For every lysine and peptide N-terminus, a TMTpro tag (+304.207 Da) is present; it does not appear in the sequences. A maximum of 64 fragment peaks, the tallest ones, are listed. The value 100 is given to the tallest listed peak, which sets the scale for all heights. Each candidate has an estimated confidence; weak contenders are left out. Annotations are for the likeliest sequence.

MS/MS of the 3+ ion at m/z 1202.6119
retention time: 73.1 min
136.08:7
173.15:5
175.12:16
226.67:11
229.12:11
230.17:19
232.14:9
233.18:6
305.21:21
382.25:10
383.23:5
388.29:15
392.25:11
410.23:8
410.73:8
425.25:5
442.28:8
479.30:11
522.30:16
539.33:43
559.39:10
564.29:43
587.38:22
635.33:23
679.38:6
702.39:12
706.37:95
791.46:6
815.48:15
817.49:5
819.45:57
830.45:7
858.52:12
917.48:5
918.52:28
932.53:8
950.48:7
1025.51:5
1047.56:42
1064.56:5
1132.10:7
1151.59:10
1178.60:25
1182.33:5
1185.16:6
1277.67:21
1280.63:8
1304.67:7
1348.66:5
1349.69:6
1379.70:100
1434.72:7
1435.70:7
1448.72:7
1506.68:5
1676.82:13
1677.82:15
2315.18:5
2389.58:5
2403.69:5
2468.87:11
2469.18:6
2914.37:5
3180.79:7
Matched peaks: 175.12 is y1 +R; 232.14 is y2 +G; 442.28 is y4 +PL; 539.33 is y5 +P; 702.39 is y6 +Y; 830.45 is y7 +Q; 917.48 is y8 +S; 1064.56 is y9 +F; 1151.59 is y10 +S; 1280.63 is y11 +E; 1379.70 is y12 +V; 392.25 is b1 +S; 564.29 is b3 +GD; 635.33 is b4 +A; 706.37 is b5 +A; 819.45 is b6 +I; 918.52 is b7 +V; 1047.56 is b8 +E; 1178.60 is b9 +M; 1277.67 is b10 +V; 425.25 is y4-NH3; 522.30 is y5-NH3; 791.46 is a6; 229.12 is internal-VE; 587.38 is internal-GKP; 950.48 is internal-P(+15.99)GKPM(+15.99)C; 136.08 is immonium Y; 305.21 is cleaved tag
Proposed peptide: SGDAAIVEMVP(+15.99)GKPM(+15.99)CVESFSQYPPLGR (45%) / SGDAAIVEMVPGKP(+15.99)M(+15.99)CVESFSQYPPLGR (45%) / SGDAAIVEM(+15.99)VPGKPM(+15.99)CVESFSQYPPLGR (5%)
The doubt is over which residue is modified.
Species: Homo sapiens

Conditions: The sample is from Homo sapiens. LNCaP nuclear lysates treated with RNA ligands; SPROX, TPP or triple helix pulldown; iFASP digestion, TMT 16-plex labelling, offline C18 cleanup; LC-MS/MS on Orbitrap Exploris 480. Sample conditions: strain: LNCaP; material: nuclear lysate. Enzymatic digestion was performed using trypsin. Fragment spectra were generated by HCD and measured on Orbitrap Exploris 480.